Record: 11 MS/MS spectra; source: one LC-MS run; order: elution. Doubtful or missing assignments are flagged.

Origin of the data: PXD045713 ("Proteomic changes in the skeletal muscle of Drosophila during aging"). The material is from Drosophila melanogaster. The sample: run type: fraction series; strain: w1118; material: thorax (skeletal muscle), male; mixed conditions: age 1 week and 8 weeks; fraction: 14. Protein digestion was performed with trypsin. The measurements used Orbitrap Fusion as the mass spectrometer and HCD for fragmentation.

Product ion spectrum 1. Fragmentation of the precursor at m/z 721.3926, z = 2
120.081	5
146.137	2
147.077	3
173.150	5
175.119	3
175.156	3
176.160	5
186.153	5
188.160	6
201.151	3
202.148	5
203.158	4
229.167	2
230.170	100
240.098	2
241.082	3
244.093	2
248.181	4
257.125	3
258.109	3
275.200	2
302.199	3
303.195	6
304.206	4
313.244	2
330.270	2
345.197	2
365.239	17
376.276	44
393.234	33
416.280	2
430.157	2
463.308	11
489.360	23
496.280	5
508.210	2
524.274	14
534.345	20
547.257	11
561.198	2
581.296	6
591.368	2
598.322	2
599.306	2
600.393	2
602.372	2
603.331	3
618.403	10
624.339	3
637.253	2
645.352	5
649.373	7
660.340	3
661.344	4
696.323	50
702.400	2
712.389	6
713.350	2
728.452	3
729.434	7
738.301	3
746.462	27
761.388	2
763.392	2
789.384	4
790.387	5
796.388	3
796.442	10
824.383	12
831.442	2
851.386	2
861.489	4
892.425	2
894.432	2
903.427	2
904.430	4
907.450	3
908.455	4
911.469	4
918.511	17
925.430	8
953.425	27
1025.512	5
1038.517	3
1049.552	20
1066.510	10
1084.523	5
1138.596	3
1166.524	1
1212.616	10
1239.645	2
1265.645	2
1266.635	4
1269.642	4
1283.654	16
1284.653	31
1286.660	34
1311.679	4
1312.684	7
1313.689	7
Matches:
1. [+229.1629]-YMGDQELK[+229.1629]	confident, 99%
Annotated peaks:
- whole tag, 230.170
- QE-H2O internal, 240.098
- DQ internal, 244.093
- QE internal, 258.109
- a1, 365.239
- y1, 376.276
- b1, 393.234
- GDQE internal, 430.157
- y2, 489.360
- a2, 496.280
- b2, 524.274
- b3, 581.296
- y3-H2O, 600.393
- y3, 618.403
- b4, 696.323
- p-H2O²⁺, 712.389
- y4-H2O, 728.452
- y4-NH3, 729.434
- y4, 746.462
- a5, 796.388
- b5, 824.383
- y5, 861.489
- y6, 918.511
- a6, 925.430
- b6, 953.425
- a7, 1038.517
- y7, 1049.552
- b7, 1066.510

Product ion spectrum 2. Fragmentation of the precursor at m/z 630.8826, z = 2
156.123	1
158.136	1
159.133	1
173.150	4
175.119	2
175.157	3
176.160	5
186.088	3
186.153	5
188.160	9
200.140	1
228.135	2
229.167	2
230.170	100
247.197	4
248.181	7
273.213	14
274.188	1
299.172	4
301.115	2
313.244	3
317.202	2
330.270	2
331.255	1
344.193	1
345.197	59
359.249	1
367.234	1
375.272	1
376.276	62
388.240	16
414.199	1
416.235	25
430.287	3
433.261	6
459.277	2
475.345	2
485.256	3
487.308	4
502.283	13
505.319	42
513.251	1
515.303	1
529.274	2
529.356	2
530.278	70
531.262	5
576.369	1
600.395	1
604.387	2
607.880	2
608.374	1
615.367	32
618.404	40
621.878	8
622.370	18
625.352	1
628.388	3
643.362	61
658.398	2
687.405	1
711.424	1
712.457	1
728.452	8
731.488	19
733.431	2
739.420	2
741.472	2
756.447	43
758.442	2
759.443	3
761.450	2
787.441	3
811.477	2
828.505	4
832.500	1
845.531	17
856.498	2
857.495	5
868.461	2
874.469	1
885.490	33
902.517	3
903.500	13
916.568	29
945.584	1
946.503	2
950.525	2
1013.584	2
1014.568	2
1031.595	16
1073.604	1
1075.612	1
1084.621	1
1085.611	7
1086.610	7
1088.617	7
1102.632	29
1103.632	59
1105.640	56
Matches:
1. [+229.1629]-DANLLEK[+229.1629]	confident, 99%
Protein match: La-related protein Larp4B (Larp4B, Q9I7T7); Protein's organism: Drosophila melanogaster
Annotated peaks:
- AN internal, 186.088
- NL-CO internal, 200.140
- NL internal, 228.135
- whole tag, 230.170
- ANL internal, 299.172
- a1, 317.202
- b1, 345.197
- y1-NH3, 359.249
- y1, 376.276
- a2, 388.240
- b2, 416.235
- y2-H2O, 487.308
- a3, 502.283
- y2, 505.319
- b3-NH3, 513.251
- b3, 530.278
- y3-H2O, 600.395
- a4, 615.367
- y3, 618.404
- p-H2O²⁺, 621.878
- p-NH3²⁺, 622.370
- b4-H2O, 625.352
- b4, 643.362
- a5, 728.452
- y4, 731.488
- b5-NH3, 739.420
- b5, 756.447
- y5-NH3, 828.505
- y5, 845.531
- a6, 857.495
- b6-NH3, 868.461
- b6, 885.490
- y6, 916.568

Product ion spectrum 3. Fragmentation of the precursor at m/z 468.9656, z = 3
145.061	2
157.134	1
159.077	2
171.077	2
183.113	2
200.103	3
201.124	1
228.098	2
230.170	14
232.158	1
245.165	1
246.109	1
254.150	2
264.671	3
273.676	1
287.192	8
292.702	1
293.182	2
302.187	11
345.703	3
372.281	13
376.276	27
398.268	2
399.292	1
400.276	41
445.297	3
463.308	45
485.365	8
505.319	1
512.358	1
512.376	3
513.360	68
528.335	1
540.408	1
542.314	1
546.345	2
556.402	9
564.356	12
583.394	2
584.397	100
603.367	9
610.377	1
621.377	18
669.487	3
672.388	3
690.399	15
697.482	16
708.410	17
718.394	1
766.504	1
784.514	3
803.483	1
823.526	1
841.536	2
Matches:
1. [+229.1629]-GIIALSGTSK[+229.1629]	confident, 99%
Protein match: Luciferin 4-monooxygenase (Dmel\CG6178, Q9VCC6); Protein's organism: Drosophila melanogaster
Annotated peaks:
- SG internal, 145.061
- GT internal, 159.077
- LS-H2O internal, 183.113
- LS internal, 201.124
- SGT-H2O internal, 228.098
- whole tag, 230.170
- y2²⁺, 232.158
- SGT internal, 246.109
- y3-H2O²⁺, 273.676
- b1, 287.192
- y4-H2O²⁺, 302.187
- y5-H2O²⁺, 345.703
- a2, 372.281
- y1, 376.276
- b2, 400.276
- y2-H2O, 445.297
- y2, 463.308
- a3, 485.365
- b3, 513.360
- y3-H2O, 546.345
- a4, 556.402
- y3, 564.356
- b4, 584.397
- y4-H2O, 603.367
- y4, 621.377
- a5, 669.487
- y5-H2O, 690.399
- b5, 697.482
- y5, 708.410
- b6-H2O, 766.504
- b6, 784.514
- y6-H2O, 803.483
- b7-H2O, 823.526
- b7, 841.536

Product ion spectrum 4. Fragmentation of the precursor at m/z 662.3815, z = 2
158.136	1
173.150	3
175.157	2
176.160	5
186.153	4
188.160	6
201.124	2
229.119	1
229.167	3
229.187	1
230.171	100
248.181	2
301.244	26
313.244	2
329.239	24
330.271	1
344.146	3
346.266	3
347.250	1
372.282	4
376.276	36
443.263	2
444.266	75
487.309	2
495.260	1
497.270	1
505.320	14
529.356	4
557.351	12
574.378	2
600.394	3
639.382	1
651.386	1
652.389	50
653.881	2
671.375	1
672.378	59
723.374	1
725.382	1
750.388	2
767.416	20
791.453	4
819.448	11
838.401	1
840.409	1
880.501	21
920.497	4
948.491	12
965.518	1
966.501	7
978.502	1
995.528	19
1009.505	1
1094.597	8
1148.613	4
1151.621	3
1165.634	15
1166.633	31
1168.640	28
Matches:
1. [+229.1629]-VDIDFEK[+229.1629]	confident, 99%
Annotated peaks:
- DI-CO internal, 201.124
- DI internal, 229.119
- whole tag, 230.171
- a1, 301.244
- b1, 329.239
- DID internal, 344.146
- y1, 376.276
- b2, 444.266
- y2-H2O, 487.309
- y2, 505.320
- a3, 529.356
- b3, 557.351
- y3, 652.389
- b4, 672.378
- y4-NH3, 750.388
- y4, 767.416
- a5, 791.453
- b5, 819.448
- y5, 880.501
- a6, 920.497
- b6, 948.491
- y6-NH3, 978.502
- y6, 995.528

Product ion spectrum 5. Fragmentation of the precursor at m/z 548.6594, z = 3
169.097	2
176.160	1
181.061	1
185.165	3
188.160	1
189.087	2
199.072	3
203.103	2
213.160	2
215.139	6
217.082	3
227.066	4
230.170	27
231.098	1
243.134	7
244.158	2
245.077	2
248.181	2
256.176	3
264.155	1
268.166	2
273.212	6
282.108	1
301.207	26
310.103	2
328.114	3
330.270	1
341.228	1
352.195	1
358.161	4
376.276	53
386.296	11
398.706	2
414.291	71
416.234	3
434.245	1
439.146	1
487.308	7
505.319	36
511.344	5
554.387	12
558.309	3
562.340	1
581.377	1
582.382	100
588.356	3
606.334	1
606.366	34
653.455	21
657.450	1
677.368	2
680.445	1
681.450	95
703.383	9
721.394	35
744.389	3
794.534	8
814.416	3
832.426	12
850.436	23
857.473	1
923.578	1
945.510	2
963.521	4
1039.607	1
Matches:
1. [+229.1629]-AIPAVIEDTEK[+229.1629]	confident, 99%
Annotated peaks:
- PA internal, 169.097
- VI-CO internal, 185.165
- DT-CO internal, 189.087
- DT-H2O internal, 199.072
- TE-CO internal, 203.103
- VI internal, 213.160
- IE-CO internal, 215.139
- DT internal, 217.082
- ED-H2O internal, 227.066
- whole tag, 230.170
- TE internal, 231.098
- IE internal, 243.134
- y2-H2O²⁺, 244.158
- ED internal, 245.077
- PAV internal, 268.166
- a1, 273.212
- b1, 301.207
- y4-H2O²⁺, 352.195
- IED internal, 358.161
- y1, 376.276
- a2, 386.296
- b2, 414.291
- y2-H2O, 487.308
- y2, 505.319
- b3, 511.344
- a4, 554.387
- y8-H2O²⁺, 558.309
- b4, 582.382
- y3-H2O, 588.356
- y3, 606.366
- a5, 653.455
- b5, 681.450
- y4-H2O, 703.383
- y4, 721.394
- b6, 794.534
- y5-H2O, 832.426
- y5, 850.436
- b7, 923.578
- y6-H2O, 945.510
- y6, 963.521

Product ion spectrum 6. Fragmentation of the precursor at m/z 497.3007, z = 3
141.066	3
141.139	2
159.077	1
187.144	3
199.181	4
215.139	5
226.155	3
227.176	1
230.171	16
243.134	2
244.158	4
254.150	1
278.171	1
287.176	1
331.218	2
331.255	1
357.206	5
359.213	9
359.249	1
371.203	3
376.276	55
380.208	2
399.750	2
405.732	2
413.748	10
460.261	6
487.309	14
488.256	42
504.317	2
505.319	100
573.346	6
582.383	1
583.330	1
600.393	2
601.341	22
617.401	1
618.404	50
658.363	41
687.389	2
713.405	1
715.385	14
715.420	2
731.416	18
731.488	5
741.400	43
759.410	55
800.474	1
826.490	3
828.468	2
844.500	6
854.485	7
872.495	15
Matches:
1. [+229.1629]-EEIGTLLEK[+229.1629]	confident, 99%
Protein match: Eukaryotic translation elongation factor 2 (eEF2, P13060); Protein's organism: Drosophila melanogaster
Annotated peaks:
- GT-H2O internal, 141.066
- GT internal, 159.077
- TL-CO internal, 187.144
- LL-CO internal, 199.181
- TL internal, 215.139
- LL internal, 227.176
- whole tag, 230.171
- EI internal, 243.134
- y2-H2O²⁺, 244.158
- a1, 331.218
- b1, 359.213
- y1-NH3, 359.249
- y1, 376.276
- a2, 460.261
- y2-H2O, 487.309
- b2, 488.256
- y2, 505.319
- a3, 573.346
- b3-H2O, 583.330
- y3-H2O, 600.393
- b3, 601.341
- y3, 618.404
- b4, 658.363
- a5, 731.416
- y4, 731.488
- b5-H2O, 741.400
- b5, 759.410
- a6, 844.500
- b6-H2O, 854.485
- b6, 872.495

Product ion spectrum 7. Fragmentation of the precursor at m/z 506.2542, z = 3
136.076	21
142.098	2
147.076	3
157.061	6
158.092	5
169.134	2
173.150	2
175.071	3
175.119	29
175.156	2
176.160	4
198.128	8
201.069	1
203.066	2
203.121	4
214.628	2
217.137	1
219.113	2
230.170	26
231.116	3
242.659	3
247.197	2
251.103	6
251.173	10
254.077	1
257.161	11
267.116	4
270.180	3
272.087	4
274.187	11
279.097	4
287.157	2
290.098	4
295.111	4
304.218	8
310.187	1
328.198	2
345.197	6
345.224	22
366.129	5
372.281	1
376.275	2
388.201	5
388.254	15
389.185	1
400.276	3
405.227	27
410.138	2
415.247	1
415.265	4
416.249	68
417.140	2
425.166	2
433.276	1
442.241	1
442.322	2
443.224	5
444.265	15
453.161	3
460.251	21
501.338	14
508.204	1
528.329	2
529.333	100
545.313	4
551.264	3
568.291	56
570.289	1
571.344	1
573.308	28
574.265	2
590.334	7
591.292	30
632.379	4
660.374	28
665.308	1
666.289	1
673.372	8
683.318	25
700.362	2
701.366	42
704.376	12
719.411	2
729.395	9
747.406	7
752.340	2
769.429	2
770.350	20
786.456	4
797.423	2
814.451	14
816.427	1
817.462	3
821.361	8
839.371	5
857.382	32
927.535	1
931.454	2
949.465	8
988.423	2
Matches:
1. [+229.1629]-WLMSSDYMVR	confident, 99%
Protein match: Protein Obscurin (Obsc, A8DYP0); Protein's organism: Drosophila melanogaster
Annotated peaks:
- imm Y, 136.076
- SS-CO internal, 147.076
- SS-H2O internal, 157.061
- y1-NH3, 158.092
- SS internal, 175.071
- y1, 175.119
- SD internal, 203.066
- MV-CO internal, 203.121
- whole tag, 230.170
- MV internal, 231.116
- DY-CO internal, 251.103
- y2-NH3, 257.161
- YM-CO internal, 267.116
- SSD-H2O internal, 272.087
- y2, 274.187
- DY internal, 279.097
- SSD internal, 290.098
- YM internal, 295.111
- SDY internal, 366.129
- y3-NH3, 388.201
- a1, 388.254
- y3, 405.227
- DYM internal, 410.138
- b1, 416.249
- SSDY internal, 453.161
- a2, 501.338
- b2, 529.333
- y4, 568.291
- a3, 632.379
- b3, 660.374
- y5-H2O, 665.308
- y5-NH3, 666.289
- y5, 683.318
- a4, 719.411
- b4-H2O, 729.395
- b4, 747.406
- y6-H2O, 752.340
- y6, 770.350
- b5-H2O, 816.427
- y7-H2O, 839.371
- y7, 857.382
- b6-H2O, 931.454
- b6, 949.465
- y8, 988.423

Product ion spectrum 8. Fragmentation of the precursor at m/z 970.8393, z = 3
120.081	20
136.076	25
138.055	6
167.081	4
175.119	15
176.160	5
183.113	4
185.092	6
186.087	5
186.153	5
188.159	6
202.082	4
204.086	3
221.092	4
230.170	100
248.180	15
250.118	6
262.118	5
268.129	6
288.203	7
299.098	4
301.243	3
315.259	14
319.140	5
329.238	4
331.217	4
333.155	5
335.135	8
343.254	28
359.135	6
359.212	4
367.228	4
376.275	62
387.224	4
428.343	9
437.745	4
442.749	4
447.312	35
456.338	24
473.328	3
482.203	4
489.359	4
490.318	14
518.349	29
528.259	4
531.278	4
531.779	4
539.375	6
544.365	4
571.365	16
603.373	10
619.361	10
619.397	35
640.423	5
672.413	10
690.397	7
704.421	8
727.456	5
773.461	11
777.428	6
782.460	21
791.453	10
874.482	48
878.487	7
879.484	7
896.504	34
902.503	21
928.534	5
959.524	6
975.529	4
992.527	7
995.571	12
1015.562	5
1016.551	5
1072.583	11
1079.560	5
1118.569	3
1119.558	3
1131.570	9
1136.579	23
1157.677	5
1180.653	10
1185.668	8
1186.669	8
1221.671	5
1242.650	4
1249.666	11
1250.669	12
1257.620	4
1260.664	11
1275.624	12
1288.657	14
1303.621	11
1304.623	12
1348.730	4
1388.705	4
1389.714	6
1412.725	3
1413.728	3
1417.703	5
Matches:
1. [+229.1629]-IIM[+15.9949]TSSNSGIYGNFGQVNYTAAK[+229.1629]	confident, 99%
Protein match: Peroxisomal multifunctional enzyme type 2 (Mfe2, Q9VXJ0); Protein's organism: Drosophila melanogaster
Annotated peaks:
- imm F, 120.081
- imm Y, 136.076
- GQ internal, 186.087
- SN internal, 202.082
- YG internal, 221.092
- whole tag, 230.170
- NF internal, 262.118
- a1, 315.259
- GNF internal, 319.140
- FGQ internal, 333.155
- YGN internal, 335.135
- b1, 343.254
- y1, 376.275
- a2, 428.343
- y2, 447.312
- b2, 456.338
- YGNF internal, 482.203
- y3, 518.349
- b3-CH4SO, 539.375
- b3, 603.373
- y4, 619.397
- b4-CH4SO, 640.423
- b4, 704.421
- b5-CH4SO, 727.456
- y5, 782.460
- b5, 791.453
- b6, 878.487
- y6-NH3, 879.484
- y6, 896.504
- b7-CH4SO, 928.534
- b7, 992.527
- y7, 995.571
- b8-CH4SO, 1015.562
- b9-CH4SO, 1072.583
- b8, 1079.560
- b9-H2O, 1118.569
- b9-NH3, 1119.558
- b9, 1136.579
- y9, 1180.653
- b10-CH4SO, 1185.668
- b10-CH4SO isotope, 1186.669
- a10, 1221.671
- b10, 1249.666
- b10 isotope, 1250.669
- y22-H2O²⁺, 1275.624
- b11-CH4SO, 1348.730
- b11, 1412.725
- b11 isotope, 1413.728

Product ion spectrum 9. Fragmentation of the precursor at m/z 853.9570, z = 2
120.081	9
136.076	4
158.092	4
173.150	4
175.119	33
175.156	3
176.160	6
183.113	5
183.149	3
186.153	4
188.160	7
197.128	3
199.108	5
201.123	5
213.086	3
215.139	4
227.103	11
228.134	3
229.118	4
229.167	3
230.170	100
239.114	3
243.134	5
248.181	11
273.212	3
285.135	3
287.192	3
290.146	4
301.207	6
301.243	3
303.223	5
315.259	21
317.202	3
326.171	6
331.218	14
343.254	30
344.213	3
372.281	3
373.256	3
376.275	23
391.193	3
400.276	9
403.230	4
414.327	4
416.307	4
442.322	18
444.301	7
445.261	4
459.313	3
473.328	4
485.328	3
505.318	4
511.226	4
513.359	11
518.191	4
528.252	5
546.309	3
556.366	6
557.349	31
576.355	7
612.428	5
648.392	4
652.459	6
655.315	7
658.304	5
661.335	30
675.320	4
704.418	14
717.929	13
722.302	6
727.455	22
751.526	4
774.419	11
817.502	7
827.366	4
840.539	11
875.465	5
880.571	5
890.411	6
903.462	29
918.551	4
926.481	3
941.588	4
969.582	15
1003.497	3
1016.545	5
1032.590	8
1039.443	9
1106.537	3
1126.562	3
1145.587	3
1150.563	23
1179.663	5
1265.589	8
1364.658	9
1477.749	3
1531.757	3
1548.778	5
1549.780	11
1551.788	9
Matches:
1. [+229.1629]-LVDFLTNFHTDR	confident, 99%
Protein match: Protein Mo25 (Mo25, P91891); Protein's organism: Drosophila melanogaster
Annotated peaks:
- imm F, 120.081
- y1-NH3, 158.092
- y1, 175.119
- whole tag, 230.170
- y2, 290.146
- a1, 315.259
- b1, 343.254
- y3, 391.193
- a2, 414.327
- b2, 442.322
- y4-NH3, 511.226
- y4, 528.252
- b3, 557.349
- y5, 675.320
- b4, 704.418
- b5, 817.502
- y7, 890.411
- b6, 918.551
- y8, 1003.497
- b7, 1032.590
- y9, 1150.563
- b8, 1179.663
- y10, 1265.589
- y11, 1364.658

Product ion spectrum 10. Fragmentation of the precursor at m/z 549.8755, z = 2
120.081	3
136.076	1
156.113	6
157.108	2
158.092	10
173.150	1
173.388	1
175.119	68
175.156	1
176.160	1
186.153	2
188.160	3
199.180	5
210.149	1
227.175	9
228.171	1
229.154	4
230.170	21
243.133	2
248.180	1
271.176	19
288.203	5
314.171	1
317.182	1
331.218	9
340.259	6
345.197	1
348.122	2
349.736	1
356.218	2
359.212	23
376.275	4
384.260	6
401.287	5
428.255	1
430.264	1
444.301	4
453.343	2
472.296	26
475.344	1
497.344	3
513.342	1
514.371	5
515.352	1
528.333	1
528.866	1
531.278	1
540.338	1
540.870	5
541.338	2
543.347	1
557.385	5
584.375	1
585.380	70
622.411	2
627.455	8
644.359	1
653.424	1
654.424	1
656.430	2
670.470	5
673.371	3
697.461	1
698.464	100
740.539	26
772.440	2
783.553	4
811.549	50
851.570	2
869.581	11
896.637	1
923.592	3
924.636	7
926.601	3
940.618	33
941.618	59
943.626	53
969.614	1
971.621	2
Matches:
1. [+229.1629]-ELLLLLR	likely, 70%
2. [+229.1629]-ELILILR	unlikely, 15%
3. [+229.1629]-ELIILLR	unlikely, 15%
The I/L forms fit the peaks equally well.
Annotated peaks (top candidate):
- y1-H2O, 157.108
- y1-NH3, 158.092
- y1, 175.119
- LL-CO internal, 199.180
- LL internal, 227.175
- whole tag, 230.170
- y2-NH3, 271.176
- y2, 288.203
- a1, 331.218
- LLL internal, 340.259
- b1, 359.212
- y3-NH3, 384.260
- y3, 401.287
- a2, 444.301
- LLLL internal, 453.343
- b2, 472.296
- y4-NH3, 497.344
- y4, 514.371
- p-H2O²⁺, 540.870
- a3, 557.385
- b3, 585.380
- y5, 627.455
- a4, 670.470
- b4, 698.464
- y6, 740.539
- a5, 783.553
- b5, 811.549
- a6, 896.637
- b6, 924.636

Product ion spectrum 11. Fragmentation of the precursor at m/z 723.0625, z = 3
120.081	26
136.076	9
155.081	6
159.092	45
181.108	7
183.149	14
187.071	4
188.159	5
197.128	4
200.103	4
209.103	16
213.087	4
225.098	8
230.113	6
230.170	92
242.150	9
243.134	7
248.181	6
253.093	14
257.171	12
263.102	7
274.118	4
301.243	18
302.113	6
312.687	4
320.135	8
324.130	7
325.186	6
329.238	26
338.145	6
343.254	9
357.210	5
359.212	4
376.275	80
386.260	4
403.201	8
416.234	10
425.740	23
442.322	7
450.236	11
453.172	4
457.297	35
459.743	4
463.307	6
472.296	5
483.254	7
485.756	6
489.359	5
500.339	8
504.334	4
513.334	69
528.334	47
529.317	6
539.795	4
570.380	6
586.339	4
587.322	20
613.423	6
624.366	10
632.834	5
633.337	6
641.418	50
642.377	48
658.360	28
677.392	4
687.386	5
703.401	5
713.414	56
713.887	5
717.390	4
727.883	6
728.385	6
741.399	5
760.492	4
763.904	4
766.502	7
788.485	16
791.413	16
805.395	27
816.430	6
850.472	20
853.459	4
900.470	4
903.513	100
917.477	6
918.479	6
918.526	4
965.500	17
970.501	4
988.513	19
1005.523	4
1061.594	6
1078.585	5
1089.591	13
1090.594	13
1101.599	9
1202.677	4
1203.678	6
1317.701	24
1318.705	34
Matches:
1. [+229.1629]-VQALFDWLDHAEHK[+229.1629]	confident, 99%
Protein match: Short stop, isoform H (shot, A1Z9J3); Protein's organism: Drosophila melanogaster
Annotated peaks:
- imm F, 120.081
- imm W, 159.092
- HA-CO internal, 181.108
- QA internal, 200.103
- HA internal, 209.103
- DH-CO internal, 225.098
- whole tag, 230.170
- DH internal, 253.093
- y2²⁺, 257.171
- FD internal, 263.102
- DW-CO internal, 274.118
- a1, 301.243
- DW internal, 302.113
- y3-H2O²⁺, 312.687
- HAE-H2O internal, 320.135
- DHA internal, 324.130
- b1, 329.238
- HAE internal, 338.145
- y4²⁺, 357.210
- y1, 376.275
- y5²⁺, 425.740
- DHAE internal, 453.172
- b2, 457.297
- y6²⁺, 483.254
- a3, 500.339
- y2, 513.334
- b3, 528.334
- y7²⁺, 539.795
- a4, 613.423
- y3-H2O, 624.366
- y8²⁺, 632.834
- y8²⁺ isotope, 633.337
- b4, 641.418
- y3, 642.377
- y4, 713.414
- p-NH3³⁺, 717.390
- b10²⁺, 727.883
- b10²⁺ isotope, 728.385
- a5, 760.492
- b5, 788.485
- y5, 850.472
- b6, 903.513
- y6, 965.500
- a7, 1061.594
- y7, 1078.585
- b7, 1089.591
- b7 isotope, 1090.594
- b8, 1202.677
- b9, 1317.701
- b9 isotope, 1318.705